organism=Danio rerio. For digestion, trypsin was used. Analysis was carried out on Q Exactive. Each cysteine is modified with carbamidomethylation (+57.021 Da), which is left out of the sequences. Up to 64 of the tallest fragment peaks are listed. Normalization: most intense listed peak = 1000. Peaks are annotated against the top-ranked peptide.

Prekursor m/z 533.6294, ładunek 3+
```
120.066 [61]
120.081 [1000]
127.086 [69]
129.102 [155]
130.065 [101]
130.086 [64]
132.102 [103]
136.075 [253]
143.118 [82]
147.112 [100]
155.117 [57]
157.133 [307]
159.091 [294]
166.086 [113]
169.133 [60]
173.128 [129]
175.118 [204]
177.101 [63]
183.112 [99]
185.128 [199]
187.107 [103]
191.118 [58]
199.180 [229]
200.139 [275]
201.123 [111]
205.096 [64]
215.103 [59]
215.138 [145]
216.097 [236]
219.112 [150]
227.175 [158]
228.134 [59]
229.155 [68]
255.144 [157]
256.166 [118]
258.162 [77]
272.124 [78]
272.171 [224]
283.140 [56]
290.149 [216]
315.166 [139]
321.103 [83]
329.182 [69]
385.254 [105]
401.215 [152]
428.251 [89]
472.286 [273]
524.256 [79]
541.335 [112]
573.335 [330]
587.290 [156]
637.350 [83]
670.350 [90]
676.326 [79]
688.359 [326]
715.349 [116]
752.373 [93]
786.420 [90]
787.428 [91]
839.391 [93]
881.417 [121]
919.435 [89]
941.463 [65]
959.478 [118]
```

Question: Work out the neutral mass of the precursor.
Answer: 1597.866 Da, the result of (m/z minus 1.00728) times 3.

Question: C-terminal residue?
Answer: R, arginine.

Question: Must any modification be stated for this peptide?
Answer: No, nothing to report.

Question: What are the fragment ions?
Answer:
y1 +R 175.118
y2 +P 272.171
y3 +L 385.254
y4 +S 472.286
y5 +T 573.335
y6 +D 688.359
y7 +V 787.428
y9 +GD 959.478
b2 +IL 227.175
b5 +SQV 541.335
y2-NH3 255.144
y4-NH3++ 228.134
y6-H2O 670.350
y9-H2O 941.463
a2 199.180
int(VVG) 256.166
int(VGD) 272.124
int(SQV) 315.166
int(LSQ) 329.182
int(LSQV) 428.251

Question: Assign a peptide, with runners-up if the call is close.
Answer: ILSQVVGDVDTSLPR
Estimated confidence: 0.99

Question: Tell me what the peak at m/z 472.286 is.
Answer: The peak at m/z 472.286 is the ion y4, which here means the last 4 residues (SLPR), charge 1+.

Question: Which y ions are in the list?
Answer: y1, y2, y3, y4, y5, y6, y7 and y9.